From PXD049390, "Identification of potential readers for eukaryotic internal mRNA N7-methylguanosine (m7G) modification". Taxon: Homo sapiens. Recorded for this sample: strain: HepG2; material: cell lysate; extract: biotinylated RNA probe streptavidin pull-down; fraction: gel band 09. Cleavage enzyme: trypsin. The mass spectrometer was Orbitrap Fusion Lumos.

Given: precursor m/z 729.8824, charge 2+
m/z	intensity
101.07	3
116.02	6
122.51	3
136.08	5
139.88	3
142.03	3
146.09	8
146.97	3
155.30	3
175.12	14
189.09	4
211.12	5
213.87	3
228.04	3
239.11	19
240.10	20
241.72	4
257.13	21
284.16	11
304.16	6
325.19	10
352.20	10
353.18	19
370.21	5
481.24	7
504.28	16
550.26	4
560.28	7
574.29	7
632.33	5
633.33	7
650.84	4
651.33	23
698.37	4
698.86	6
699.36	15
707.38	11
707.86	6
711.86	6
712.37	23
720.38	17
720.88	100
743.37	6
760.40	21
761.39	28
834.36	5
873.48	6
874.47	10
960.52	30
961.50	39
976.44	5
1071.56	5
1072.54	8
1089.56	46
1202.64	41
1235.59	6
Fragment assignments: 175.12 (y1), 304.16 (y2), 504.28 (y4), 632.33 (y5), 760.40 (y6), 873.48 (y7), 960.52 (y8), 1089.56 (y9), 1202.64 (y10), 257.13 (b2), 370.21 (b3), 699.36 (b6), 743.37 (y6-NH3), 1071.56 (y9-H2O), 1072.54 (y9-NH3), 239.11 (b2-H2O), 240.10 (b2-NH3), 352.20 (b3-H2O), 353.18 (b3-NH3), 481.24 (b4-H2O), 101.07 (a1), 720.88 (precursor-H2O++)
Putative peptide: QQIQ[+0.9840]SIQQSIER, tentative, 50%; or QQIQSIQ[+0.9840]QSIER, doubtful, 20%; or QQIQSIQQ[+0.9840]SIER, doubtful, 20%